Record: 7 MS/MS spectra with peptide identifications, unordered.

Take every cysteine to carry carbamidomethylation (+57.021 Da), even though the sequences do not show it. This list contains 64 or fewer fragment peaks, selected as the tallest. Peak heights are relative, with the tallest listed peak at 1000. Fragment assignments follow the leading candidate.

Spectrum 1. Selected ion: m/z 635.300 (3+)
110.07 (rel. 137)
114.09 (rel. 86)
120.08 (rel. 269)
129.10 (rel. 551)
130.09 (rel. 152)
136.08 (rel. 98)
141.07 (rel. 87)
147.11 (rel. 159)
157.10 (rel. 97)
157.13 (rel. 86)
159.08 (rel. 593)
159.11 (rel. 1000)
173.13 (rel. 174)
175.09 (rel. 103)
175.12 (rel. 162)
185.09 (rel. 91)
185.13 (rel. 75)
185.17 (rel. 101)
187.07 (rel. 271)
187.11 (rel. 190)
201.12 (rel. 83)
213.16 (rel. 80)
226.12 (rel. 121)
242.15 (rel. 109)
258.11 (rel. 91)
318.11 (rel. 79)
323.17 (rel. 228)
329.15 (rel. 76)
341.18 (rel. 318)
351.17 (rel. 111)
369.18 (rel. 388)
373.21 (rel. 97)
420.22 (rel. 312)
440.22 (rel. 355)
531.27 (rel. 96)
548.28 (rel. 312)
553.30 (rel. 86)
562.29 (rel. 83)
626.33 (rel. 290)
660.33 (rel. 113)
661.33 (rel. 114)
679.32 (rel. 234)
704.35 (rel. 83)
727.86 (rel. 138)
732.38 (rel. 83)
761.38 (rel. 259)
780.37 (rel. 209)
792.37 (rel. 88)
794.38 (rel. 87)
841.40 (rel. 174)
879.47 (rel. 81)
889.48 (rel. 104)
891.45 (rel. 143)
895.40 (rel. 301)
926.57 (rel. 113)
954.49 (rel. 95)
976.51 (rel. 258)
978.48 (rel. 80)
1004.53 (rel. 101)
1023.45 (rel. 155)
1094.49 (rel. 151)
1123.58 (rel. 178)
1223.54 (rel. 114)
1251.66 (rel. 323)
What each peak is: y1 = 175.12 | y4 = 420.22 | y5 = 548.28 | y6 = 679.32 | y7 = 780.37 | y8 = 895.40 | y9 = 1023.45 | y10 = 1094.49 | y11 = 1223.54 | b4 = 369.18 | b5 = 440.22 | b6 = 553.30 | b4-H2O = 351.17 | a2 = 141.07 | a4 = 341.18 | int. QEA = 329.15
Potential peptides:
#1 (-17.03)-QGTVALQEAQDTMQGTSR [0.99]
Mods: cyclisation to pyroglutamate on the N-terminus
Elemental formula: C76H126N24O31S
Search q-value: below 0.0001

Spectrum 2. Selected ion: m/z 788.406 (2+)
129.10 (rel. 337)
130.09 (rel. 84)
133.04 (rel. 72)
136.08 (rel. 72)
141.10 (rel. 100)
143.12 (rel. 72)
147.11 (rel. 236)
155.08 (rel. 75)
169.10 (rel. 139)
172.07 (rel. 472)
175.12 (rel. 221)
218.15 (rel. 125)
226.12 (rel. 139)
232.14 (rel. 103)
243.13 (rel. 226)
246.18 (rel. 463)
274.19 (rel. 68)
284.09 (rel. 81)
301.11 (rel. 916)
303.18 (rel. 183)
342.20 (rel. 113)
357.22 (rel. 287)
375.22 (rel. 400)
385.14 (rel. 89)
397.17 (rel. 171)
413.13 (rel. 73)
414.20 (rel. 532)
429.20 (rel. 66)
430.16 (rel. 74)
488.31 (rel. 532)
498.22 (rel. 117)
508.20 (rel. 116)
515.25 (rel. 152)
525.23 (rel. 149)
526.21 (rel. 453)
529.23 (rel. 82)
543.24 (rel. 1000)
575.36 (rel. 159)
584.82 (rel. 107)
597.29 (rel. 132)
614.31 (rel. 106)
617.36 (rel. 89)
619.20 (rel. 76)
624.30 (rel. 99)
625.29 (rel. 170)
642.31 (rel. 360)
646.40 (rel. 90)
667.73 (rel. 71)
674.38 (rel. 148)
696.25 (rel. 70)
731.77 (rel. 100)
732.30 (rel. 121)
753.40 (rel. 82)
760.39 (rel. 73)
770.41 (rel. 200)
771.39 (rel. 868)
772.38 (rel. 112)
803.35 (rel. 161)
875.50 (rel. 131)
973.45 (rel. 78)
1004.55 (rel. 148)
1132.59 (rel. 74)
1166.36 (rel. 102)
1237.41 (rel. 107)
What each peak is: y1 = 147.11 | y2 = 218.15 | y5 = 575.36 | y6 = 646.40 | y8 = 875.50 | y9 = 1004.55 | y10 = 1132.59 | y1-H2O = 129.10 | y1-NH3 = 130.09
Potential peptides:
#1 STGPTQETQAPFIAK [0.90]
Mods: none
Elemental formula: C69H110N18O24
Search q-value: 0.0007

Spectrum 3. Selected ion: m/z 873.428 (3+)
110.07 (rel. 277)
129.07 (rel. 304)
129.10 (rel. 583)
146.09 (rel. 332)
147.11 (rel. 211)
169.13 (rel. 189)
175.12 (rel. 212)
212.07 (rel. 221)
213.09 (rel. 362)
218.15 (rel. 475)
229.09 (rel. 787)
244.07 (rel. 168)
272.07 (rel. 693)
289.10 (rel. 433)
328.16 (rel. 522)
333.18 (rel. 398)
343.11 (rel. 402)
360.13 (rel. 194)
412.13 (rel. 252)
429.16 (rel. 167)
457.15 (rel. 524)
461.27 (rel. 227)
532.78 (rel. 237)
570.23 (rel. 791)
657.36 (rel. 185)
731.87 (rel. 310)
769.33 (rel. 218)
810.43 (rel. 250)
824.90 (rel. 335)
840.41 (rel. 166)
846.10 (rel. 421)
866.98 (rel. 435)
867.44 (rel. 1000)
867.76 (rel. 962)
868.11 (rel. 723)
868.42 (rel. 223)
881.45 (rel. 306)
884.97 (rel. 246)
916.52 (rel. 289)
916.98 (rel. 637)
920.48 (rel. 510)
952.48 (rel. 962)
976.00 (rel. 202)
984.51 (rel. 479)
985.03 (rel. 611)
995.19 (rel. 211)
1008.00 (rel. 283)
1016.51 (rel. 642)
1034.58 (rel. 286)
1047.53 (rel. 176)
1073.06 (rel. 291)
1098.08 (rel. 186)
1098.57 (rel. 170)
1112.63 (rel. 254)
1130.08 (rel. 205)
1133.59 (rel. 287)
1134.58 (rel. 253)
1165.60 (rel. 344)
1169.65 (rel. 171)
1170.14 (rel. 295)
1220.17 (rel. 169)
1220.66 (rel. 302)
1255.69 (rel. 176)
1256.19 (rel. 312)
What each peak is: y1 = 147.11 | y2 = 218.15 | y3 = 333.18 | y4 = 461.27 | y13++ = 731.87 | y15++ = 824.90 | y16++ = 881.45 | y18++ = 952.48 | y19++ = 1016.51 | y20++ = 1073.06 | y21++ = 1130.08 | y22++ = 1165.60 | b2 = 289.10 | b3 = 360.13 | y1-H2O = 129.10 | y18-CH4SO++ = 920.48 | y19-CH4SO++ = 984.51 | y19-NH3++ = 1008.00 | y21-CH4SO++ = 1098.08 | y22-CH4SO++ = 1133.59 | b2-NH3 = 272.07 | b3-NH3 = 343.11 | b4-NH3 = 457.15 | b5-NH3 = 570.23 | b7-NH3 = 769.33 | p-NH3+++ = 867.76
Potential peptides:
#1 QCANLQAAIADAEQRGEM(+15.99)ALKDAK [0.99]
Mods: oxidation on M18
Elemental formula: C106H180N34O39S2
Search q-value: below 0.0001

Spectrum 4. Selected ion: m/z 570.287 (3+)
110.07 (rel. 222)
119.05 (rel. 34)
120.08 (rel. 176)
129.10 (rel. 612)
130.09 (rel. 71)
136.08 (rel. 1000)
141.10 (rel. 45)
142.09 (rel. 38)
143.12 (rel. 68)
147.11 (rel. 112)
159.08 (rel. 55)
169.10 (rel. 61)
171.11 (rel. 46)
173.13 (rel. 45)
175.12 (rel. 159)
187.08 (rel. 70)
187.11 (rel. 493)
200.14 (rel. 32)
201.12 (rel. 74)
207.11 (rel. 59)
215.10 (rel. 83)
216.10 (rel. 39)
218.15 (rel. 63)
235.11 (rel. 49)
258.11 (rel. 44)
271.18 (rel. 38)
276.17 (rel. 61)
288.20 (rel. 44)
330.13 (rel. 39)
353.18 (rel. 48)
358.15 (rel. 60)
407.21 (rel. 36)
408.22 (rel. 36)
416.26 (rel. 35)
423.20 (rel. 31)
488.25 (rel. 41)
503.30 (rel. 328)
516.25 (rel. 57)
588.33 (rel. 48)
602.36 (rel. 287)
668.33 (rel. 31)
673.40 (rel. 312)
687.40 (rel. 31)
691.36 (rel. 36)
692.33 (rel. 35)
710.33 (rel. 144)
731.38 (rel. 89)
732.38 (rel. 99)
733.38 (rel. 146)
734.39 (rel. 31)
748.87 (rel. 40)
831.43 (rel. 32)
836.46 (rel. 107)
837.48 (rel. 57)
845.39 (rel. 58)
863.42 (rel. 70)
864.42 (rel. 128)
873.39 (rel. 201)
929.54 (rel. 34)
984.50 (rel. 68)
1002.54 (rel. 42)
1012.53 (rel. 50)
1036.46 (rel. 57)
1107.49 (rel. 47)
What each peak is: y1 = 175.12 | y2 = 288.20 | y3 = 416.26 | y4 = 503.30 | y5 = 602.36 | y6 = 673.40 | y7 = 836.46 | b3 = 358.15 | b7 = 710.33 | b8 = 873.39 | b9 = 1036.46 | b10 = 1107.49 | y2-NH3 = 271.18 | a8 = 845.39 | int. AV-CO = 143.12 | int. SA = 159.08 | int. VS-H2O = 169.10 | int. AV = 171.11 | int. VS = 187.11 | int. AY-CO = 207.11 | int. SQ = 216.10 | int. AY = 235.11 | int. PPSA = 353.18 | int. PPSAY = 516.25 | imm(H) = 110.07 | imm(Y) = 136.08
Potential peptides:
#1 GYHPPSAYYAVSQLR [0.99]
Mods: none
Elemental formula: C79H113N21O22
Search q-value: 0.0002

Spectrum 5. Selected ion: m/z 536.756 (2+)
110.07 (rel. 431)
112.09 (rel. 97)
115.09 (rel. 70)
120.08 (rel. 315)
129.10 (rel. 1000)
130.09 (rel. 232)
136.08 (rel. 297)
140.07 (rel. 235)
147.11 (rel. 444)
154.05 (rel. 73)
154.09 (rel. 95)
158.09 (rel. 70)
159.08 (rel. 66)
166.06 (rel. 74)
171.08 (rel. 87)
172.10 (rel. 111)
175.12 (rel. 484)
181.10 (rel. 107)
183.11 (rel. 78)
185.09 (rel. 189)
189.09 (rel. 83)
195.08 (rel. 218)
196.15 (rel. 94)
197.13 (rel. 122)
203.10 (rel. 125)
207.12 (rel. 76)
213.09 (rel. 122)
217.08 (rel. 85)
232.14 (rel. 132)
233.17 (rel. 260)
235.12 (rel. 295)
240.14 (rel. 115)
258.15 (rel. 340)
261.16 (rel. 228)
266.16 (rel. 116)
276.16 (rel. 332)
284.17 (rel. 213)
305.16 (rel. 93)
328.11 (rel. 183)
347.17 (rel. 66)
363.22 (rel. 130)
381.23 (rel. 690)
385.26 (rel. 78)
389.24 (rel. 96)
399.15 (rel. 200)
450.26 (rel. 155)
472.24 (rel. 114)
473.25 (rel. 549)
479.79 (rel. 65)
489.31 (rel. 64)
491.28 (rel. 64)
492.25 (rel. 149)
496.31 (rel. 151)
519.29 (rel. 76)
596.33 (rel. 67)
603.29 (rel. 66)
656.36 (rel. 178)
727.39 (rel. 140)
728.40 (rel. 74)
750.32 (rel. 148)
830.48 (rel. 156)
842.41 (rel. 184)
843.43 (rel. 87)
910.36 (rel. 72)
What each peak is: y1 = 147.11 | y2 = 284.17 | y3 = 381.23 | y5 = 656.36 | y6 = 727.39 | y7 = 842.41 | y8++ = 472.24 | y1-H2O = 129.10 | y1-NH3 = 130.09 | y2-H2O = 266.16 | y4-NH3 = 492.25 | b2-H2O = 213.09 | b3-H2O = 328.11 | b4-H2O = 399.15 | a2 = 203.10 | int. AFQ = 347.17 | imm(H) = 110.07 | imm(F) = 120.08
Potential peptides:
#1 ETDAFQPHK [0.99]
Mods: none
Elemental formula: C47H69N13O16
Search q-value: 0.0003

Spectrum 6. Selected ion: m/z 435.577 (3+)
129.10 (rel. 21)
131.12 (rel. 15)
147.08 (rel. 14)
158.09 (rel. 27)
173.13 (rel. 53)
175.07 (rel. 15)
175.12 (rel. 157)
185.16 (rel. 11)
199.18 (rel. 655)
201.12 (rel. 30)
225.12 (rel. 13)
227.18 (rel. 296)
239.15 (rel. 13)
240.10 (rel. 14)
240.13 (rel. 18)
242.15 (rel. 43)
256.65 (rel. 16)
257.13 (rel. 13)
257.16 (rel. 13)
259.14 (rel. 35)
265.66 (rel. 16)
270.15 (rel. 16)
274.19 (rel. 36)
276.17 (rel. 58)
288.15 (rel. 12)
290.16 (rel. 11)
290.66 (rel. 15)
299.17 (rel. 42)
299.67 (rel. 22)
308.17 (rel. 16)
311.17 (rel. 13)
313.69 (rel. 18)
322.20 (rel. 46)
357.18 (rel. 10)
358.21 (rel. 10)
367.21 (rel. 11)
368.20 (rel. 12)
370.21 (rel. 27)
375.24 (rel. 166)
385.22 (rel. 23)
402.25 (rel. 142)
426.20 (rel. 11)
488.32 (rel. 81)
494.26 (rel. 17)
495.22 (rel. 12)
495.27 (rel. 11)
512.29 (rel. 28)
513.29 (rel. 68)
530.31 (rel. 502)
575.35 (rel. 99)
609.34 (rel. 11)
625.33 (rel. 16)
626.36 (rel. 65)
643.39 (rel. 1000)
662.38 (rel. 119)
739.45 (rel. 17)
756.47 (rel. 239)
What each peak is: y1 = 175.12 | y2 = 276.17 | y3 = 375.24 | y4 = 488.32 | y5 = 575.35 | y6 = 662.38 | b2 = 257.16 | y1-NH3 = 158.09 | y2-NH3 = 259.14 | y3-NH3 = 358.21 | b2-H2O = 239.15 | b2-NH3 = 240.13 | b3-NH3 = 311.17 | b4-NH3 = 426.20 | b6-H2O = 625.33 | b7-NH3++ = 357.18
Potential peptides:
#1 QKADSLSSLVTR [0.99]
Mods: none
Elemental formula: C54H97N17O20
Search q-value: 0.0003

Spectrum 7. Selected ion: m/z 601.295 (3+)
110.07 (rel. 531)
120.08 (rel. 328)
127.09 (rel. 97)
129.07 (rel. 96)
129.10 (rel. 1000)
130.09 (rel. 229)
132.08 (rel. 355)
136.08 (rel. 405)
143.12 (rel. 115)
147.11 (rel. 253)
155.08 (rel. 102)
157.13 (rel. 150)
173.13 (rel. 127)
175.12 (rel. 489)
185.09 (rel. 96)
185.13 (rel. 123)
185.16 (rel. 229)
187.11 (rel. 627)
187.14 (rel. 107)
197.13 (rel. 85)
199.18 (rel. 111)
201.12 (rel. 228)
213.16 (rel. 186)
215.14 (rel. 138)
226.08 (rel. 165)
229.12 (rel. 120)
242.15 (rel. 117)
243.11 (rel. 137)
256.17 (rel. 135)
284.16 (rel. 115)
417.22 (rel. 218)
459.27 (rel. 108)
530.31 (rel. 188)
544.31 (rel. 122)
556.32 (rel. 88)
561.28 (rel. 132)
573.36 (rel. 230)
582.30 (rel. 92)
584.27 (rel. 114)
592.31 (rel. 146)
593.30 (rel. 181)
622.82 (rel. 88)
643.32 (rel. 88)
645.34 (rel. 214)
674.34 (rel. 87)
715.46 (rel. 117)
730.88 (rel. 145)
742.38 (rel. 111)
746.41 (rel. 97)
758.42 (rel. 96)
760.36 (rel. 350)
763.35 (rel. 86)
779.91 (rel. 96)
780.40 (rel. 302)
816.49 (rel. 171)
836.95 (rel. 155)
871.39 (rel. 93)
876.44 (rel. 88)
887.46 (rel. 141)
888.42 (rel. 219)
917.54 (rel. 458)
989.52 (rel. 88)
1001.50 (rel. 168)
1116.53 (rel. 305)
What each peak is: y1 = 175.12 | y3 = 417.22 | y4 = 530.31 | y5 = 645.34 | y6 = 760.36 | y7 = 888.42 | y8 = 1001.50 | y9 = 1116.53 | y10++ = 622.82 | y13++ = 780.40 | b2 = 243.11 | y7-NH3 = 871.39 | b2-NH3 = 226.08
Potential peptides:
#1 NQSDLKDLQDDIQNR [0.99]
Mods: none
Elemental formula: C72H120N24O30
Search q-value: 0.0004

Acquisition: The sample comes from Homo sapiens. The study asks how the expression level of the dominant keratin 14 R125P mutation, which causes epidermolysis bullosa simplex, reshapes the adhesome and matrisome. Integrin adhesion complexes were isolated from isogenic human keratinocyte lines expressing defined ratios of wild-type and mutant K14 and quantified by label-free spectral-count proteomics. Protein digestion was performed with trypsin. Source instrument: Q Exactive HF.